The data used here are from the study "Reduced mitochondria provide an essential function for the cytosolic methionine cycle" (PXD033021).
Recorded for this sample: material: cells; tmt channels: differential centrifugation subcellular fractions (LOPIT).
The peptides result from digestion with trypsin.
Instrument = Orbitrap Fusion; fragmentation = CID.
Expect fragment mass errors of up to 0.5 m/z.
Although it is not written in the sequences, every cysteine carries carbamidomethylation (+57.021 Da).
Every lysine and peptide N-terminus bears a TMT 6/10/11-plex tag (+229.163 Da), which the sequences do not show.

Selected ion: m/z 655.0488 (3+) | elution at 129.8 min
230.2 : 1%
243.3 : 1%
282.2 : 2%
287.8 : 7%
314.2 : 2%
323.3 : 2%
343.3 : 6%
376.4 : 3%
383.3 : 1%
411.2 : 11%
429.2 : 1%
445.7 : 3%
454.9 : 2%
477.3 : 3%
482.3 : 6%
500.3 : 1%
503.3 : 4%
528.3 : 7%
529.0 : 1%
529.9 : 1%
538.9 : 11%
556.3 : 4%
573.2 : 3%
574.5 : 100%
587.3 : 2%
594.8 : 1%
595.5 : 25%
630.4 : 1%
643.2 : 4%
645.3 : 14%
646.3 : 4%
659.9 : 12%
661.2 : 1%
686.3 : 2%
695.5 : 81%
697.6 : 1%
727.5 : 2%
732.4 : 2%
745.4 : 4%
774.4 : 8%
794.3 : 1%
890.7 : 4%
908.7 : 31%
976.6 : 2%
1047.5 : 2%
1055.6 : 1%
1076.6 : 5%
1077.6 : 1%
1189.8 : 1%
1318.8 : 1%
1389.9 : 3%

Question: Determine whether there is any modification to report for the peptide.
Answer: No, none to report.

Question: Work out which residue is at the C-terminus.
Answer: Lysine, symbol K.

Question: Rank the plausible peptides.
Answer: IPFASYPALEAPTK [0.99]

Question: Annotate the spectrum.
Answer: 574.5 y3, 695.5 b11^2, 908.7 b6, 595.5 b9^2, 645.3 y4, 659.9 b10^2, 538.9 b8^2, 774.4 y5, 528.3 y8^2, 287.8 y3^2, 343.3 b1, 1076.6 b8, 890.7 b6-H2O, 503.3 b7^2, 556.3 y3-H2O, 646.3 y4 iso1, 745.4 b5, 1389.9 b11, 376.4 y1, 477.3 y2, 587.3 b3, 323.3 y4^2, 727.5 b5-H2O, 1055.6 y8, 1189.8 b9, 1077.6 b8 iso1, 1318.8 b10

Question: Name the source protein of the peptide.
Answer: 6-deoxyerythronolide-B synthase EryA1 (PAPYR_2110, A0ABQ8UUU9), residues 2809 to 2822.

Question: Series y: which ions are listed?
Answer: y1, y2, y3, y4, y5 and y8.